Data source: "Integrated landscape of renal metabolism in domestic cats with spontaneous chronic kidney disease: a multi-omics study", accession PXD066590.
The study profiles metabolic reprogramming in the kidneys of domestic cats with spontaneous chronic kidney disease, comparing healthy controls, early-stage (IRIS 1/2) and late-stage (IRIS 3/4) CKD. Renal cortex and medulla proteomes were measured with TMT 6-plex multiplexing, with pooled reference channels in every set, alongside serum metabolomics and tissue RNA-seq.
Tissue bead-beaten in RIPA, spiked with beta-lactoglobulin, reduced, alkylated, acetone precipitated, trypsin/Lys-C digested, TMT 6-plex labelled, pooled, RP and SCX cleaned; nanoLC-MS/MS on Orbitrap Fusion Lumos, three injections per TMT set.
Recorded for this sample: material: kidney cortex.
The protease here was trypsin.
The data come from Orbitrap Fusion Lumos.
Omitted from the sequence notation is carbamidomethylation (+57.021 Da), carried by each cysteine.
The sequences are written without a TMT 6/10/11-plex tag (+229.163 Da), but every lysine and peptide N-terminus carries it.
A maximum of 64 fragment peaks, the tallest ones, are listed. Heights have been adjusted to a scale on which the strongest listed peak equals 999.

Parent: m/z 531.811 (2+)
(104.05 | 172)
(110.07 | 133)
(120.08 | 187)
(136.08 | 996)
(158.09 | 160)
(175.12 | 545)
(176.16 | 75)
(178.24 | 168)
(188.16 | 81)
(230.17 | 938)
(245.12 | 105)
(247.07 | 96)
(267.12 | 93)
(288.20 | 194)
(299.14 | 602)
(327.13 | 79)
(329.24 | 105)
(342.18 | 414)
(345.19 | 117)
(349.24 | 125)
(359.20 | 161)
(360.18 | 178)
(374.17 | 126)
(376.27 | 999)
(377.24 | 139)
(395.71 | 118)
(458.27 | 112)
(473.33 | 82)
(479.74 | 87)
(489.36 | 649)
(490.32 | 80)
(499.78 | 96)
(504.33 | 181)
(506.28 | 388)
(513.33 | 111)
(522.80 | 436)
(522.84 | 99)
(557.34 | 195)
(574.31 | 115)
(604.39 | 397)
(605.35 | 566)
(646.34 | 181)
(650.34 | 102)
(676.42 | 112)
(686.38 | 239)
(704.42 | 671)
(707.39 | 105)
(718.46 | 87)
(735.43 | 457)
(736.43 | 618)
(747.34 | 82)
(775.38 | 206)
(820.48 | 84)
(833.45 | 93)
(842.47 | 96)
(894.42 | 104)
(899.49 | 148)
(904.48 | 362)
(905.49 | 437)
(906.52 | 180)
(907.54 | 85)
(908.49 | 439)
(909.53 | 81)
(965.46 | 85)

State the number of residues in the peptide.
It has 7 residues.

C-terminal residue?
The residue is arginine (R).

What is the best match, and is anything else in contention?
FEVVPSR, secure, 99%

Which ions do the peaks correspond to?
120.08 F immonium, 158.09 y1-NH3, 175.12 y1, 230.17 tag ion, 245.12 y2-NH3, 342.18 y3-NH3, 349.24 a1, 359.20 y3, 377.24 b1, 458.27 y4, 506.28 b2, 522.80 prec-H2O++, 557.34 y5, 605.35 b3, 676.42 a4, 686.38 y6, 704.42 b4

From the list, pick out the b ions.
b1, b2, b3 and b4.